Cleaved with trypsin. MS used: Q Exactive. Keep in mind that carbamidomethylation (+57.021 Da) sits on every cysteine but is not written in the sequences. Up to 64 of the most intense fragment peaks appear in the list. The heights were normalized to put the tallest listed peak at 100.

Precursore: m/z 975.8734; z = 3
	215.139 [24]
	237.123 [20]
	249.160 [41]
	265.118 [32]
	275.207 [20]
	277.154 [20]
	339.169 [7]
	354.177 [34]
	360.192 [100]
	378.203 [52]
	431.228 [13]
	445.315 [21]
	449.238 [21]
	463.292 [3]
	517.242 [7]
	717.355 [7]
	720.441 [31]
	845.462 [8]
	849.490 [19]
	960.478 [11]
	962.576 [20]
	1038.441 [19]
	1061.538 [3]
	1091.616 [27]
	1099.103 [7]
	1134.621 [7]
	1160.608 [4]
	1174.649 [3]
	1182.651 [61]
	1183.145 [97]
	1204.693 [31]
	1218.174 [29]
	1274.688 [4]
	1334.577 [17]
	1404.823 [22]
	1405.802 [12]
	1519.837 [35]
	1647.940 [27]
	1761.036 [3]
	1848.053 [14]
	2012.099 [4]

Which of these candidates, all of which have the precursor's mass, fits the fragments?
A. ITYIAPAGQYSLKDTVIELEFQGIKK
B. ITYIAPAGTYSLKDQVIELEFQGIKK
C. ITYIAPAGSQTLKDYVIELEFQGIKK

Candidate A, ITYIAPAGQYSLKDTVIELEFQGIKK.

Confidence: 99%
Interpreted peaks: 360.192 b3-H2O, 1183.145 y21++ isotope, 1182.651 y21++, 378.203 b3, 249.160 int(YI-CO), 1519.837 y13, 354.177 int(PAGQ), 265.118 int(TY), 720.441 y6, 1204.693 y10, 1218.174 y22++, 1647.940 y14, 1091.616 y9, 215.139 b2, 1404.823 y12, 445.315 y4, 449.238 int(TYIA), 275.207 y2, 237.123 int(TY-CO), 277.154 int(YI), 962.576 y8, 849.490 y7, 1848.053 y16, 517.242 int(PAGQY), 1274.688 y23++, 1761.036 y15, 1061.538 b10-NH3